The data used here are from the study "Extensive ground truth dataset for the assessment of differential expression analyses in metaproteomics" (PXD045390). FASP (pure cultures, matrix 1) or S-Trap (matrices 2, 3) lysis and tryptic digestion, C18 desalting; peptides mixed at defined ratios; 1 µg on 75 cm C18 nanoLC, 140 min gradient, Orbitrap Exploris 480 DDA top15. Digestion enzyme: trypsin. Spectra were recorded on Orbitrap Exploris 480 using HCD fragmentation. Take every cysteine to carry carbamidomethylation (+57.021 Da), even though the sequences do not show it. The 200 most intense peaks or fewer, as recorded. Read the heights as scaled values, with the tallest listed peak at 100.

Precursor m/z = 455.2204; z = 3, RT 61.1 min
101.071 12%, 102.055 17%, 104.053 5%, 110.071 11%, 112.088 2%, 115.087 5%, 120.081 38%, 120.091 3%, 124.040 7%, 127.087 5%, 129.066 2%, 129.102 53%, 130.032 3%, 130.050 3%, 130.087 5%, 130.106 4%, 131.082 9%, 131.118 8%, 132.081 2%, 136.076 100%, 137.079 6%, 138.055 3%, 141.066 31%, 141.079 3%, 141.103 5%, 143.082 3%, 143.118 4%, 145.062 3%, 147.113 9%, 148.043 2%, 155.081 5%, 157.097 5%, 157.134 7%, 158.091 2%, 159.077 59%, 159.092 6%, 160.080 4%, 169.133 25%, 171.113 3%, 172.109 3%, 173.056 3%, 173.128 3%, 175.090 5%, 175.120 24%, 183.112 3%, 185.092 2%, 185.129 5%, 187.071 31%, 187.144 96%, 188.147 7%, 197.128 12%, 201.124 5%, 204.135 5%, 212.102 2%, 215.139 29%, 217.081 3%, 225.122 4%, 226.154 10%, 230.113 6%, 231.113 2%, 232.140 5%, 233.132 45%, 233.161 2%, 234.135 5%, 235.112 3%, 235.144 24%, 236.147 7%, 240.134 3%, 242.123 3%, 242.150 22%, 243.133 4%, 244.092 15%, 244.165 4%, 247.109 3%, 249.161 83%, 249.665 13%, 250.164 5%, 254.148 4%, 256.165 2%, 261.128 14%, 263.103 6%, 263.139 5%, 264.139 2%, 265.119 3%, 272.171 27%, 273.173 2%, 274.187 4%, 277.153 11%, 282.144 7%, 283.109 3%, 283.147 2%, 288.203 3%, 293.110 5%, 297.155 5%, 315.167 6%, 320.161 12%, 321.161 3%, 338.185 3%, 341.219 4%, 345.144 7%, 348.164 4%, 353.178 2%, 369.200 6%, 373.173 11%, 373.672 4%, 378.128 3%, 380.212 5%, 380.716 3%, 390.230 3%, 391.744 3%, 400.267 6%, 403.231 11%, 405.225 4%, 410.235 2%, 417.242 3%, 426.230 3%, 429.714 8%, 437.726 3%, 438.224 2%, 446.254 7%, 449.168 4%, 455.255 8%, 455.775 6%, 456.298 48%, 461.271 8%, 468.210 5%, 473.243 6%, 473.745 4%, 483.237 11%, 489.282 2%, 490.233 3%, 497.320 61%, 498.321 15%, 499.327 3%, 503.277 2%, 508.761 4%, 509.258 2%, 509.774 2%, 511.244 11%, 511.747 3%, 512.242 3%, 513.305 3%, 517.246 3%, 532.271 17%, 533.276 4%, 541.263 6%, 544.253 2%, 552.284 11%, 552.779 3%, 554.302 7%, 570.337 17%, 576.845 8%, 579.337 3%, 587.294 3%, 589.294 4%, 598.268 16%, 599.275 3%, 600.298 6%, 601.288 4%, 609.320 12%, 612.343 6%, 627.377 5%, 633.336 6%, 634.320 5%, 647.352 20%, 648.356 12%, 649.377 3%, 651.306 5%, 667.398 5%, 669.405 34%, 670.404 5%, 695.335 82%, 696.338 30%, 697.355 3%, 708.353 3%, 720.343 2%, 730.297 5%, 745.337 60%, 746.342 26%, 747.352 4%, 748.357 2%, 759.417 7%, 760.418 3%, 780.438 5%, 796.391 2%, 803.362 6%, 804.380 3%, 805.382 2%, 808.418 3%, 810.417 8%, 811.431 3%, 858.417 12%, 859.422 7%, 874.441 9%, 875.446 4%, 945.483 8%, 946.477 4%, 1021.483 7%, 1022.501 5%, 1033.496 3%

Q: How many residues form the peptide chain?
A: Its length is 12 residues.

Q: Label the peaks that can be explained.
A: y1 = 175.120, y2 = 232.140, y3 = 369.200, y4 = 483.237, y4++ = 242.123, y5 = 598.268, y6 = 745.337, y6++ = 373.173, y7 = 858.417, y7++ = 429.714, y8 = 1021.483, y8++ = 511.244, y10++ = 589.294, b2 = 187.071, b3 = 244.092, y1-NH3 = 158.091, a2 = 159.077, int. GVY = 320.161, int. IFDN = 490.233, immonium E = 102.055, immonium H = 110.071, immonium R-NH3 = 112.088, immonium F = 120.081, immonium Y = 136.076, immonium Y iso1 = 137.079, a2 iso1 = 160.080, y6++ iso1 = 373.672, y8++ iso1 = 511.747, y5 iso1 = 599.275, y6 iso1 = 746.342, y6 iso2 = 747.352, y6 iso3 = 748.357, y7 iso1 = 859.422

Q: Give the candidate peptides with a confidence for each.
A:
1. GEGVYIFDNHGR [99%]

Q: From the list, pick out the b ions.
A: b2 and b3.

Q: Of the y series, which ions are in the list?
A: y1, y2, y3, y4, y5, y6, y7, y8 and y10.

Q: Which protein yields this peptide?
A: Aminotransferase (RL1467, Q1MJ98, Rhizobium johnstonii), residues 39 to 50 (not unique: other genes encoding it, 11).